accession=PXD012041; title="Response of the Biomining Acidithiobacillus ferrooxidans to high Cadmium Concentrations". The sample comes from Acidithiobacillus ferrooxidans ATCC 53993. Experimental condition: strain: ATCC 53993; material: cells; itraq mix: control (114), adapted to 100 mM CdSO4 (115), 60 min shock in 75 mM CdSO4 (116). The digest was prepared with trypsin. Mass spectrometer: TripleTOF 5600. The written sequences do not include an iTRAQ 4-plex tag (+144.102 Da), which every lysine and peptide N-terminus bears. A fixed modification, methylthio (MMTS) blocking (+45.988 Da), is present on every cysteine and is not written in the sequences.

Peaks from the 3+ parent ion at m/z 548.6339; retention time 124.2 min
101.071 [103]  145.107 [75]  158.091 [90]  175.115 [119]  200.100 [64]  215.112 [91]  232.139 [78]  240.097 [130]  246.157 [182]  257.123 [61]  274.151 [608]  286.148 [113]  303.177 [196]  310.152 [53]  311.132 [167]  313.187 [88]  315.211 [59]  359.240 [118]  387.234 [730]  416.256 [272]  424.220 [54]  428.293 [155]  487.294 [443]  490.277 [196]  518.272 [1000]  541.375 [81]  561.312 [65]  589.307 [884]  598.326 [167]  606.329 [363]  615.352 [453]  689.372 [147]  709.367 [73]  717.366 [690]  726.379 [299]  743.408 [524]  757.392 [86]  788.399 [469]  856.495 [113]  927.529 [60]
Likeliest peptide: EIMAQALQQALAGR
Assignment confidence: confident, 99%
Modifications: only the fixed ones
Formula: C67[13C]3H122N21[15N]O21S
Matched intensity: 87%
Bonds covered: 13 of 13
Source protein: Polyribonucleotide nucleotidyltransferase (pnp, B5EMD4)
Taxon: Acidithiobacillus ferrooxidans
Neutral mass: 1642.880 Da
Residues the ladder does not order: none
What each peak is:
- 101.071: imm Q
- 145.107: whole tag
- 158.091: y_1-NH3
- 175.115: y_1
- 200.100: AQ internal
- 215.112: y_2-NH3
- 232.139: y_2
- 246.157: a_1
- 257.123: QQ internal
- 274.151: b_1
- 286.148: y_3-NH3
- 303.177: y_3
- 313.187: QAL internal
- 359.240: a_2
- 387.234: b_2
- 416.256: y_4
- 487.294: y_5
- 490.277: a_3
- 518.272: b_3
- 561.312: a_4
- 589.307: b_4
- 598.326: y_6-NH3
- 615.352: y_6
- 689.372: a_5
- 717.366: b_5
- 726.379: y_7-NH3
- 743.408: y_7
- 788.399: b_6
- 856.495: y_8
- 927.529: y_9